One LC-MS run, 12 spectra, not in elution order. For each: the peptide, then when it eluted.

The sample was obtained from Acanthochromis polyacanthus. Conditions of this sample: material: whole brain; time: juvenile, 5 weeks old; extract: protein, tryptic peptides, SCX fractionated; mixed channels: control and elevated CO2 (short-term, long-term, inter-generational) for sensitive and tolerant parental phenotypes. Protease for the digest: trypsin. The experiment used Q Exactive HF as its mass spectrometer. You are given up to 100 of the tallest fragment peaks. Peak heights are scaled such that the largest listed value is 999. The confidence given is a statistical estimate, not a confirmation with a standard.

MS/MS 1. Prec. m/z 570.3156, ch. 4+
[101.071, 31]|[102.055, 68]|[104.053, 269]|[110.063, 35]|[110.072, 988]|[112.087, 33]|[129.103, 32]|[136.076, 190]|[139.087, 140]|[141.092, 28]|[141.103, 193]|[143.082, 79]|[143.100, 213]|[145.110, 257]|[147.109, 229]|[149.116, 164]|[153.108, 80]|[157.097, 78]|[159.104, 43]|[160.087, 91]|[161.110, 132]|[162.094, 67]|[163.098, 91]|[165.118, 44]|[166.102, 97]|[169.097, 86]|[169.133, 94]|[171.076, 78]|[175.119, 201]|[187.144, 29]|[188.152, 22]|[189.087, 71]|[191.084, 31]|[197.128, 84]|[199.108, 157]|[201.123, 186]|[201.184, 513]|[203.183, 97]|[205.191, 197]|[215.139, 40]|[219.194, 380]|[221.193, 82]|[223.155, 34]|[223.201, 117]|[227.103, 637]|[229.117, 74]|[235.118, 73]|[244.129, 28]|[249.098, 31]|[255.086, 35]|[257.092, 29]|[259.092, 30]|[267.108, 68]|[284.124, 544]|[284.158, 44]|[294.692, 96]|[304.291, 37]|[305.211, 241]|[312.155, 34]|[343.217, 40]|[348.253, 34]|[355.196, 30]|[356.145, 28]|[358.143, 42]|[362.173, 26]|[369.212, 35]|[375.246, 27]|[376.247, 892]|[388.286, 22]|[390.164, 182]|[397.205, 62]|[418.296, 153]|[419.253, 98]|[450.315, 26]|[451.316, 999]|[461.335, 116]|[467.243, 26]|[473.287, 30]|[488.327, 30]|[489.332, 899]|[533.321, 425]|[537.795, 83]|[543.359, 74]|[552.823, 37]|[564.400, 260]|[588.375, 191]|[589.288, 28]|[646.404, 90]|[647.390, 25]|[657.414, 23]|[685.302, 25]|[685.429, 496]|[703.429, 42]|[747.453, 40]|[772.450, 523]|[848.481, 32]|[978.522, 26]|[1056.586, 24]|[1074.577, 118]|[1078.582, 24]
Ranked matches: {"[+304.2054]-ALPADITSMPEYPHK[+304.2054]": "99%"}
Fragment ions: 451.316: y1; 588.375: y2; 294.692: y2 2+; 685.429: y3; 343.217: y3 2+; 848.481: y4; 1074.577: y6; 537.795: y6 2+; 376.247: b1; 489.332: b2; 657.414: b4; 772.450: b5; 1056.586: y6-H2O; 348.253: a1; 461.335: a2; 141.103: internal PA-CO; 169.097: internal PA; 171.076: internal TS-H2O; 187.144: internal IT-CO; 189.087: internal TS; 197.128: internal IT-H2O; 199.108: internal PE-CO; 201.123: internal DI-CO; 215.139: internal IT; 227.103: internal PE; 229.117: internal DI; 235.118: internal PH; 284.124: internal PAD; 358.143: internal MPE; 390.164: internal PEY; 397.205: internal LPAD; 102.055: immonium E; 104.053: immonium M; 110.072: immonium H; 136.076: immonium Y; 305.211: tag ion
RT (min): 26.3

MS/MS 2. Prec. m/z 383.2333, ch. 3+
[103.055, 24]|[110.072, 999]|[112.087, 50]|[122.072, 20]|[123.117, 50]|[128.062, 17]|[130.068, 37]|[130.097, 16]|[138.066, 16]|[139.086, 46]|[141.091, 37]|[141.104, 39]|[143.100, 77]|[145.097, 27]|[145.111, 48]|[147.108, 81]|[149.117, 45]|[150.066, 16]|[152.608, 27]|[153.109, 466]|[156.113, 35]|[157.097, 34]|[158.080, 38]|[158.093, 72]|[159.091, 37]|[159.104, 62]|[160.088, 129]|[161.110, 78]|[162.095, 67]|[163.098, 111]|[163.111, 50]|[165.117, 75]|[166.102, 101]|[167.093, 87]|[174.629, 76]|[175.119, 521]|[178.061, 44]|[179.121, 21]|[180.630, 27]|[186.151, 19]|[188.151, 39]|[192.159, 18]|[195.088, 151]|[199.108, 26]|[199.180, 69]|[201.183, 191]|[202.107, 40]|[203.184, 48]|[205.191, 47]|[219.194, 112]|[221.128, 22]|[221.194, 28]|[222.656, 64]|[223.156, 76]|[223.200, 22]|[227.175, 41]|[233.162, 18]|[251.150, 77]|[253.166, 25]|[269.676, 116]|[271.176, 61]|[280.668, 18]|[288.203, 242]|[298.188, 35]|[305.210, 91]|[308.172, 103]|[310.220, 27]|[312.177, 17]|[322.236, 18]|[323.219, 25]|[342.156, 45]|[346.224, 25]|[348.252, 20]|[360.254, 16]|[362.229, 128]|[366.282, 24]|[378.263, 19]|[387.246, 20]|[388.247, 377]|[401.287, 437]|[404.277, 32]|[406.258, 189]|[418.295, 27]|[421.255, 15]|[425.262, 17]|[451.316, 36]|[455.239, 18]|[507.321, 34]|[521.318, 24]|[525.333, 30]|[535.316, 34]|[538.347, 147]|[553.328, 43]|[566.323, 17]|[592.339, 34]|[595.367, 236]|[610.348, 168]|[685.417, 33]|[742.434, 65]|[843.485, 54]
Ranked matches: {"[+304.2054]-TFGHLLR": "99%"}
Fragment ions: 175.119: y1; 288.203: y2; 401.287: y3; 538.347: y4; 269.676: y4 2+; 595.367: y5; 298.188: y5 2+; 742.434: y6; 406.258: b1; 553.328: b2; 610.348: b3; 158.093: y1-NH3; 271.176: y2-NH3; 521.318: y4-NH3; 535.316: b2-H2O; 592.339: b3-H2O; 378.263: a1; 525.333: a2; 167.093: internal GH-CO; 195.088: internal GH; 199.180: internal LL-CO; 223.156: internal HL-CO; 227.175: internal LL; 251.150: internal HL; 308.172: internal GHL; 342.156: internal FGH; 421.255: internal GHLL; 455.239: internal FGHL; 110.072: immonium H; 112.087: immonium R-NH3; 305.210: tag ion
RT (min): 17.3

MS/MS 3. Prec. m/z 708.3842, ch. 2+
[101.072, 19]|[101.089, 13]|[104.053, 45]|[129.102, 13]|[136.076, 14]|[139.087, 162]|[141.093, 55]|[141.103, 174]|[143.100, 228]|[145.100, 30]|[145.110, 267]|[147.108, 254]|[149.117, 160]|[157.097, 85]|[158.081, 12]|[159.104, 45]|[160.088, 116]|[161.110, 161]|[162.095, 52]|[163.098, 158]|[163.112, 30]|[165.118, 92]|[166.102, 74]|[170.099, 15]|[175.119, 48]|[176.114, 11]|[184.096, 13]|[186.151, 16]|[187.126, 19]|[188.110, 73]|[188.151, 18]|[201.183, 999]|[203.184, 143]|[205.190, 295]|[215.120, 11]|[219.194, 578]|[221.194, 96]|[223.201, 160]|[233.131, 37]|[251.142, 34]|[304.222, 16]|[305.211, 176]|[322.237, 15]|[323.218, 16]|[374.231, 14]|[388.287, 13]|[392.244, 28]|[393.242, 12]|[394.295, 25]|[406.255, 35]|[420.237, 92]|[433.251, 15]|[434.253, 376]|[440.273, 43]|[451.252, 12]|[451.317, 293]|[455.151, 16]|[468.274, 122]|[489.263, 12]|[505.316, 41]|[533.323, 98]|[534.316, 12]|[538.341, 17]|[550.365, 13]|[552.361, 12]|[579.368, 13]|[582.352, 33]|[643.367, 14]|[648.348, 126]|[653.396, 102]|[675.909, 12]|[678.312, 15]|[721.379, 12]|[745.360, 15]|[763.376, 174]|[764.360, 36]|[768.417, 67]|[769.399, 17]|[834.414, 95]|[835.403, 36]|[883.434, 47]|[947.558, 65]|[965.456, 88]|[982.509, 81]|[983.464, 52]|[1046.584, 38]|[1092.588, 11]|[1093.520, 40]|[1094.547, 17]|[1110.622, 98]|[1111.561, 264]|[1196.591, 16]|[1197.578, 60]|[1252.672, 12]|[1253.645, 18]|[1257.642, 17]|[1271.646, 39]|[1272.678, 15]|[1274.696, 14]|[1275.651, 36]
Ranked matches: {"[+304.2054]-EVDDAMK[+304.2054]": "99%"}
Fragment ions: 451.317: y1; 582.352: y2; 653.396: y3; 768.417: y4; 883.434: y5; 982.509: y6; 434.253: b1; 533.323: b2; 648.348: b3; 763.376: b4; 834.414: b5; 965.456: b6; 745.360: b4-H2O; 406.255: a1; 104.053: immonium M; 305.211: tag ion
RT (min): 14.7

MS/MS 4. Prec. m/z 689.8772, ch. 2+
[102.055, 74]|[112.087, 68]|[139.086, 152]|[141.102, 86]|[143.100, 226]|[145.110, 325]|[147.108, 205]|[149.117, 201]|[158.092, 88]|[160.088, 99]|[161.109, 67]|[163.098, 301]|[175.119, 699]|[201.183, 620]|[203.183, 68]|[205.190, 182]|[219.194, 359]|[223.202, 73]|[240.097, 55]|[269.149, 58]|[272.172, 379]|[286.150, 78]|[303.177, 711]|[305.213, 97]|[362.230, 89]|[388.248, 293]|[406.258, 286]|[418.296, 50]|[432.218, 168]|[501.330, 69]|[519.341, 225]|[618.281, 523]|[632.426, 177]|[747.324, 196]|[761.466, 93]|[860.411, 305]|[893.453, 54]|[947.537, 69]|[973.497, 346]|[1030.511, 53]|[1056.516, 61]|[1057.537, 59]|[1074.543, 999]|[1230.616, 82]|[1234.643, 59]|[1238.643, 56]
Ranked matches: {"[+304.2054]-TLLEGEEQR": "99%"}
Fragment ions: 175.119: y1; 303.177: y2; 432.218: y3; 618.281: y5; 747.324: y6; 860.411: y7; 973.497: y8; 406.258: b1; 519.341: b2; 632.426: b3; 761.466: b4; 947.537: b6; 158.092: y1-NH3; 286.150: y2-NH3; 501.330: b2-H2O; 102.055: immonium E; 112.087: immonium R-NH3; 305.213: tag ion
RT (min): 17.1

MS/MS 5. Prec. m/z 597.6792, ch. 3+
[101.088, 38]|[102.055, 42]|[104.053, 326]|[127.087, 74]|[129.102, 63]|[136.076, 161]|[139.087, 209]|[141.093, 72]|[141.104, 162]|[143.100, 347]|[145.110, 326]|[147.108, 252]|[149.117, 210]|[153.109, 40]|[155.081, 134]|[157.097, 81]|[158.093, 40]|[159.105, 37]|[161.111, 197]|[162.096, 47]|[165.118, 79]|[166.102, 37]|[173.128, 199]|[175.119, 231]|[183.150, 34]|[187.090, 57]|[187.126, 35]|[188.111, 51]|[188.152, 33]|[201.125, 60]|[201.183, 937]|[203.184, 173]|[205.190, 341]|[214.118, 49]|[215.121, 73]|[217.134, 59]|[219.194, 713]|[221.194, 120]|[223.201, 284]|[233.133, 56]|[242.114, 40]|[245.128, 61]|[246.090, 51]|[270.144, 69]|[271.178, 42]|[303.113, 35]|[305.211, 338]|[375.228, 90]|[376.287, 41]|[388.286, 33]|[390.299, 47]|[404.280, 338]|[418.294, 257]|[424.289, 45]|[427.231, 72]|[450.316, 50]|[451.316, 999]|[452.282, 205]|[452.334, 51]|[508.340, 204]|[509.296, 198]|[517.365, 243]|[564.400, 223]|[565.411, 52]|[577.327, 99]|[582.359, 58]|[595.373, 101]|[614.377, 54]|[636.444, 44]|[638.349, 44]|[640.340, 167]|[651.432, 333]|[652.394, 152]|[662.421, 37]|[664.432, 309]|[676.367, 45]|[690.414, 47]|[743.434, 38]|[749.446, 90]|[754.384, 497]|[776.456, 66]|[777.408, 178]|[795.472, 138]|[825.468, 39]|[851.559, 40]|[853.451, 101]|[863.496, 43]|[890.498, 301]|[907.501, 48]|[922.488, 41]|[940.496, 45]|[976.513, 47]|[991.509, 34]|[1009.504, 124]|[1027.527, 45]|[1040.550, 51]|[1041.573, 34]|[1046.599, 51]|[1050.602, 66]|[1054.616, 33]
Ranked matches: {"[+304.2054]-FGMNVSSISLK[+304.2054]": "99%"}
Fragment ions: 451.316: y1; 564.400: y2; 651.432: y3; 452.282: b1; 509.296: b2; 640.340: b3; 754.384: b4; 853.451: b5; 1009.504: b7-H2O; 424.289: a1; 303.113: internal GMN; 104.053: immonium M; 305.211: tag ion
RT (min): 30.1

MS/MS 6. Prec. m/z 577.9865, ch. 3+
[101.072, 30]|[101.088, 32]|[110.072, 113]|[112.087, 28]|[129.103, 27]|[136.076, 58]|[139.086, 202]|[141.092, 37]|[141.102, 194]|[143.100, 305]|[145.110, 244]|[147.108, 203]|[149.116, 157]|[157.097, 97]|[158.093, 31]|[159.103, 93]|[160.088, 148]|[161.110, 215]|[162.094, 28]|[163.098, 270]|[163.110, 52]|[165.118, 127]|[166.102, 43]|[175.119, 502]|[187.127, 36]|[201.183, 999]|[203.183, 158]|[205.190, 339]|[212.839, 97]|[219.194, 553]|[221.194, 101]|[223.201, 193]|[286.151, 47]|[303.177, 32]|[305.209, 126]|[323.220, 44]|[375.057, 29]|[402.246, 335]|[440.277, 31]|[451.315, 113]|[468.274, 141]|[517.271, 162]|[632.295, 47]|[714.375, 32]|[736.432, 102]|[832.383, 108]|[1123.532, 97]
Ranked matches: {"[+304.2054]-YK[+304.2054]AEDDVQR": "99%"}
Fragment ions: 175.119: y1; 303.177: y2; 402.246: y3; 517.271: y4; 632.295: y5; 832.383: y7; 468.274: b1; 158.093: y1-NH3; 286.151: y2-NH3; 440.277: a1; 101.072: immonium Q; 112.087: immonium R-NH3; 136.076: immonium Y; 305.209: tag ion
RT (min): 10.7

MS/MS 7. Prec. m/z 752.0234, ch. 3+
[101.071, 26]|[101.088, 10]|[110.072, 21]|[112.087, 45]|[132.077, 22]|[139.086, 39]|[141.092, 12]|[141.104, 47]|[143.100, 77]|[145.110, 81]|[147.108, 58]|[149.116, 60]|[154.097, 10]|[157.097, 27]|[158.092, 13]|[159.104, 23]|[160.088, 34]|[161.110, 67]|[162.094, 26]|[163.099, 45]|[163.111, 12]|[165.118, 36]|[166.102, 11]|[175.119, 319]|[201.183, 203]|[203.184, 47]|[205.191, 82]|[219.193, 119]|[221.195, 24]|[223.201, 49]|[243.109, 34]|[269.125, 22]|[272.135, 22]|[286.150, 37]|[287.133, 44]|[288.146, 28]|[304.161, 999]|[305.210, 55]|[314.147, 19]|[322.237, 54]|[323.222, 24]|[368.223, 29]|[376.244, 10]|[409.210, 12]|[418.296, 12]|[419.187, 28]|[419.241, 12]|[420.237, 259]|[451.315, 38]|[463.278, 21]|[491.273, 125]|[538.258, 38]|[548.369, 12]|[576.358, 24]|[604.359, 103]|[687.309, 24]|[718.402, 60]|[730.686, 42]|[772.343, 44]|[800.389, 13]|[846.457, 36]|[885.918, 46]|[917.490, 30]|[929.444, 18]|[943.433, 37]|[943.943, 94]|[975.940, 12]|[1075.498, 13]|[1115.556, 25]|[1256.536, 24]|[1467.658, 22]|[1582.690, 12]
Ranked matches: {"[+304.2054]-DALNQAM[+15.9949]DEELERDER": "99%"}
Fragment ions: 175.119: y1; 304.161: y2; 419.187: y3; 288.146: y4 2+; 409.210: y6 2+; 1075.498: y8; 538.258: y8 2+; 420.237: b1; 491.273: b2; 604.359: b3; 718.402: b4; 846.457: b5; 917.490: b6; 975.940: b14 2+; 158.092: y1-NH3; 286.150: y2-H2O; 287.133: y2-NH3; 687.309: y5-NH3; 800.389: y6-NH3; 929.444: y7-NH3; 1115.556: b8-CH4SO; 463.278: a2; 576.358: a3; 730.686: precursor-CH4SO 3+; 243.109: internal NQ; 272.135: internal RD; 314.147: internal NQA; 101.071: immonium Q; 112.087: immonium R-NH3; 305.210: tag ion
RT (min): 17.7

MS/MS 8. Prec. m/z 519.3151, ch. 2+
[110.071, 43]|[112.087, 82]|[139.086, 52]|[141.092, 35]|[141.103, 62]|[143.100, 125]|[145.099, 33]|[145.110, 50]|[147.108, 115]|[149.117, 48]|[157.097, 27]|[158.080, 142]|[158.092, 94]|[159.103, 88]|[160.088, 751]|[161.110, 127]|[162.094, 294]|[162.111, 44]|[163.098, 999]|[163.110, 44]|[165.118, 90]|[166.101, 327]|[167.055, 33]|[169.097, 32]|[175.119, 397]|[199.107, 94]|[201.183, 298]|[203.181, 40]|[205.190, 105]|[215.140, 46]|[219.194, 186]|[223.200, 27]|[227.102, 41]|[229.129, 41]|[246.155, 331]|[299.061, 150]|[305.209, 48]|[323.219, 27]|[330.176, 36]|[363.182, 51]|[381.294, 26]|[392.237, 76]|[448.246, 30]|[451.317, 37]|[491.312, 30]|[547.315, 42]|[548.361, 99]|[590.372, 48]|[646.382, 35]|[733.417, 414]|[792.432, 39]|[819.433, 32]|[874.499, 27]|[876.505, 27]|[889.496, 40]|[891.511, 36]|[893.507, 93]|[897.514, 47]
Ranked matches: {"[+304.2054]-SVVTTAR": "95%"}
Fragment ions: 175.119: y1; 246.155: y2; 448.246: y4; 547.315: y5; 646.382: y6; 392.237: b1; 491.312: b2; 590.372: b3; 158.092: y1-NH3; 229.129: y2-NH3; 330.176: y3-NH3; 112.087: immonium R-NH3; 305.209: tag ion
RT (min): 9.8

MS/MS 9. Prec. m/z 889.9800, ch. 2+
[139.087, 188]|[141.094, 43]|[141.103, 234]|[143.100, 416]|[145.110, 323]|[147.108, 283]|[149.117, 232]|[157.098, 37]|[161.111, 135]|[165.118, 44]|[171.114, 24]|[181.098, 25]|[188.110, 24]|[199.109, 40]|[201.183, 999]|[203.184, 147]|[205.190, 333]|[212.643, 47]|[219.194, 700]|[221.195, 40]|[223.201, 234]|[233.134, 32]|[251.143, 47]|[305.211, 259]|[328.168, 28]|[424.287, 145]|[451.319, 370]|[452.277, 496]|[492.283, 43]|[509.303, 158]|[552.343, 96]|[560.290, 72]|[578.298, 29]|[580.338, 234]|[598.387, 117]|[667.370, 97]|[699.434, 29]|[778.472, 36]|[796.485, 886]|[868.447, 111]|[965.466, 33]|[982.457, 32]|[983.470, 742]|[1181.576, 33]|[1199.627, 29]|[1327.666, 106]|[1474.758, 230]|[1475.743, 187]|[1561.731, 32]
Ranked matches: {"[+304.2054]-FGASSNDPTFK[+304.2054]": "99%"}
Fragment ions: 451.319: y1; 598.387: y2; 699.434: y3; 796.485: y4; 1199.627: y8; 1327.666: y10; 452.277: b1; 509.303: b2; 580.338: b3; 667.370: b4; 868.447: b6; 983.470: b7; 1181.576: b9; 778.472: y4-H2O; 965.466: b7-H2O; 424.287: a1; 552.343: a3; 171.114: internal PT-CO; 181.098: internal PT-H2O; 199.109: internal PT; 305.211: tag ion
RT (min): 21.1

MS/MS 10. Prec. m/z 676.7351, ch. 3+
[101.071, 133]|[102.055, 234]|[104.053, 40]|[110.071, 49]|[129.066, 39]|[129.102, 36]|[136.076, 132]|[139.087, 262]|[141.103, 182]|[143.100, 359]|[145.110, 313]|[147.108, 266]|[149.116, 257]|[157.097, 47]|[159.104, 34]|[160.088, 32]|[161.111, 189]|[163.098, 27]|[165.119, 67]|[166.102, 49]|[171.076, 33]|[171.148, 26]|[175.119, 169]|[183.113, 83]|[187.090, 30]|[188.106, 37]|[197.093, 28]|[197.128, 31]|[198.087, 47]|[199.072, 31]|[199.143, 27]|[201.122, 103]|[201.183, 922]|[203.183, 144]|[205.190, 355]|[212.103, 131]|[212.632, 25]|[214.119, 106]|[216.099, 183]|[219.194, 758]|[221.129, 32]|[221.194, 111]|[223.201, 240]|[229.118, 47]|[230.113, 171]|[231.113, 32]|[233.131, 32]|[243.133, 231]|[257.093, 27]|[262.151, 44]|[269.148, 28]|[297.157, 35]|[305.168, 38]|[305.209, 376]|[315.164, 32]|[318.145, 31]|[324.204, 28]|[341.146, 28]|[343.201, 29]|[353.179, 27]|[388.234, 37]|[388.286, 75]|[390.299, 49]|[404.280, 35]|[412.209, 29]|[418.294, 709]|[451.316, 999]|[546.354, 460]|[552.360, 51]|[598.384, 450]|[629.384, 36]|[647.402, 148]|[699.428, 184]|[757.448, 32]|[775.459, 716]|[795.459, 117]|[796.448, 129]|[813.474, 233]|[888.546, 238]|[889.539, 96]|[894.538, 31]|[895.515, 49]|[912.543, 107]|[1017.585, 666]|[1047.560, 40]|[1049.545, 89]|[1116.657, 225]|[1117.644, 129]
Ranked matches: {"[+304.2054]-IQTQIEVVNTFK[+304.2054]": "99%"}
Fragment ions: 451.316: y1; 598.384: y2; 699.428: y3; 813.474: y4; 912.543: y5; 418.294: b1; 546.354: b2; 647.402: b3; 775.459: b4; 888.546: b5; 1017.585: b6; 1116.657: b7; 795.459: y4-H2O; 796.448: y4-NH3; 894.538: y5-H2O; 895.515: y5-NH3; 629.384: b3-H2O; 757.448: b4-H2O; 390.299: a1; 171.148: internal VV-CO; 198.087: internal NT-H2O; 199.143: internal VV; 201.122: internal EV-CO; 212.103: internal QT-H2O; 214.119: internal VN; 216.099: internal NT; 229.118: internal EV; 230.113: internal QT; 243.133: internal IE; 297.157: internal VNT-H2O; 315.164: internal VNT; 101.071: immonium Q; 102.055: immonium E; 305.209: tag ion
RT (min): 29.8

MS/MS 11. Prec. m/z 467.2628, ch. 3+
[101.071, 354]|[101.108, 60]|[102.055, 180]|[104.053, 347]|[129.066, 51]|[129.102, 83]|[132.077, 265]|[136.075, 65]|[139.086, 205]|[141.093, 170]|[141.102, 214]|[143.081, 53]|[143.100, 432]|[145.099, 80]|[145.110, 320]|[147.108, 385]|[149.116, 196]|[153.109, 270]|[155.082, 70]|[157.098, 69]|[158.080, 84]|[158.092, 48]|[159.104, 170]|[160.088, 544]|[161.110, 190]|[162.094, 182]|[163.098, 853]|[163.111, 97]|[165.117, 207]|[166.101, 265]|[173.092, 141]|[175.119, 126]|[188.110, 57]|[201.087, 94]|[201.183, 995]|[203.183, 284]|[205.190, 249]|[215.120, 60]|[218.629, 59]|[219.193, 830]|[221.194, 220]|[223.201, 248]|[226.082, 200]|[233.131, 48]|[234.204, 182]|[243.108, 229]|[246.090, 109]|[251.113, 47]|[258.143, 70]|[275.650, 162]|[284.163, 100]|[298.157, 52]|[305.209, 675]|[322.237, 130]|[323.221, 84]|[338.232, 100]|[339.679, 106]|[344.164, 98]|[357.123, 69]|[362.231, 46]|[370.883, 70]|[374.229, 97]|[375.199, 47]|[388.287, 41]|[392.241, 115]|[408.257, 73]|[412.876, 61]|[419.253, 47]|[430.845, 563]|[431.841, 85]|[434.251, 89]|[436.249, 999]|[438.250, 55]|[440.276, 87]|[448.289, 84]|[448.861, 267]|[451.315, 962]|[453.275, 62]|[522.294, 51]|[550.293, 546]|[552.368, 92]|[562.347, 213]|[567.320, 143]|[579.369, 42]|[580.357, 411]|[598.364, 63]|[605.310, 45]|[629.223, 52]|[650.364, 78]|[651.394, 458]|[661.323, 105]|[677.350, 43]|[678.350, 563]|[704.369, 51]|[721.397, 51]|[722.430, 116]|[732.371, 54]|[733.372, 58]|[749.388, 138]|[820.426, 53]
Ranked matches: {"[+304.2054]-MNQAAEK[+304.2054]": "99%"}
Fragment ions: 451.315: y1; 580.357: y2; 651.394: y3; 722.430: y4; 436.249: b1; 550.293: b2; 678.350: b3; 749.388: b4; 820.426: b5; 562.347: y2-H2O; 661.323: b3-NH3; 408.257: a1; 522.294: a2; 721.397: a4; 101.071: immonium Q; 102.055: immonium E; 104.053: immonium M; 305.209: tag ion
RT (min): 11.0

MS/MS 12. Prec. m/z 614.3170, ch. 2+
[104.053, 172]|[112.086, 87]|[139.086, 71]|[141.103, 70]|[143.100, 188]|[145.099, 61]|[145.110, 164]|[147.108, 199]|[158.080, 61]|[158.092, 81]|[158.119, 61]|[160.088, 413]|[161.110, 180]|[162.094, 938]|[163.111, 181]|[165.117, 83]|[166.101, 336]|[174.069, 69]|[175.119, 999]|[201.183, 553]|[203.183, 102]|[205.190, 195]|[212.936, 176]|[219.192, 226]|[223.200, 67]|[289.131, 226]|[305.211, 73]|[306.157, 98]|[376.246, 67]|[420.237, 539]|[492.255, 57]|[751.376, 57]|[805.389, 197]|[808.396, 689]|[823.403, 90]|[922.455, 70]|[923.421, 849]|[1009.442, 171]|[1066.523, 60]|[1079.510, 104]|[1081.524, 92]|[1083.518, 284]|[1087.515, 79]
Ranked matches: {"[+304.2054]-DGSTASVMR": "99%"}
Fragment ions: 175.119: y1; 306.157: y2; 492.255: y4; 751.376: y7; 808.396: y8; 420.237: b1; 823.403: b6; 922.455: b7; 158.092: y1-NH3; 289.131: y2-NH3; 805.389: b6-H2O; 104.053: immonium M; 112.086: immonium R-NH3; 305.211: tag ion
RT (min): 11.1